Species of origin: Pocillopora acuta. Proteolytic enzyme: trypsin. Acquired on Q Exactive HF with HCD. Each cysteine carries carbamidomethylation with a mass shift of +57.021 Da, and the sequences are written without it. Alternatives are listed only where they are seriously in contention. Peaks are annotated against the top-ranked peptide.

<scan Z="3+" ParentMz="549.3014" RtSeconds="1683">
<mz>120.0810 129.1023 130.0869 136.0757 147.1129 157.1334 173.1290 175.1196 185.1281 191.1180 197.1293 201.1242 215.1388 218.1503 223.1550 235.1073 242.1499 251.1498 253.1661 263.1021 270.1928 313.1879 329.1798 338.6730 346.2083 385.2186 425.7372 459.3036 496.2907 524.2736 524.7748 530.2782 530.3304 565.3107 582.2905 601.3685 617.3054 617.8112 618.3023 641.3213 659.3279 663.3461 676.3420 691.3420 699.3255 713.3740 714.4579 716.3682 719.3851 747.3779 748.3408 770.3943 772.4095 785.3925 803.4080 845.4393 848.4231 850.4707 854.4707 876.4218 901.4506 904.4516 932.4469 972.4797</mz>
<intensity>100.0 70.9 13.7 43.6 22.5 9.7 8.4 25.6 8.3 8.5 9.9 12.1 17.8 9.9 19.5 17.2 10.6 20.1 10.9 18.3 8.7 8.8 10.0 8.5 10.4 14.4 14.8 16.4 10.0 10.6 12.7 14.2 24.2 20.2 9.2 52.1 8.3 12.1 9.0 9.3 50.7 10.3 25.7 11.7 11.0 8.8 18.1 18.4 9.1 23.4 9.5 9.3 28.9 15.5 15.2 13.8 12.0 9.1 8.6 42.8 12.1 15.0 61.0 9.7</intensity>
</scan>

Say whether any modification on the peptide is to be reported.
Modifications to report: none.

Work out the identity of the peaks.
{"147.1129": "y1", "218.1503": "y2", "346.2083": "y3", "530.3304": "y5", "601.3685": "y6", "714.4579": "y7", "270.1928": "b2", "496.2907": "b4", "716.3682": "b6", "803.4080": "b7", "932.4469": "b8", "129.1023": "y1-18", "130.0869": "y1-17", "201.1242": "y2-17", "329.1798": "y3-17", "253.1661": "b2-17", "175.1196": "b3-18(2+)", "785.3925": "b7-18", "904.4516": "a8", "313.1879": "int ALQ", "136.0757": "imm(Y)"}

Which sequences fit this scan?
IRPEYGSELAALQAK
Estimated probability: 99%
Likely interfering peptide: RLDYQAEIEAFHR, charge 3, m/z 549.95; its peaks: b3 385.2186, y5 659.3279, b5 676.3420, b6 747.3779, y6 772.4095, b7 876.4218, y7 901.4506